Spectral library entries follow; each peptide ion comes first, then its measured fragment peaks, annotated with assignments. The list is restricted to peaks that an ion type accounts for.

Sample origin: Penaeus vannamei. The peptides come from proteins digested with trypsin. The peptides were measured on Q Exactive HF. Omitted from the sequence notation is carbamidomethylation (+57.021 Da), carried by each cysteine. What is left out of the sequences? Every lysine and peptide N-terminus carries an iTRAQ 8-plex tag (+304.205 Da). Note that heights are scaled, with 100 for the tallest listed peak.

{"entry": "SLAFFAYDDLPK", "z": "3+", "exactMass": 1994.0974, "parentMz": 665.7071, "MZ": [136.076, 274.687, 392.244, 394.124, 451.315, 505.326, 548.369, 576.364, 723.432, 870.500, 941.538, 1334.663], "RelativeIntensity": [71, 47, 11, 17, 65, 15, 100, 45, 47, 25, 25, 12], "ion": ["immonium Y", "y2++", "b1+", "YDD internal", "y1+", "b2+", "y2+", "b3+", "b4+", "b5+", "b6+", "b9+"]}
Match probability: 0.99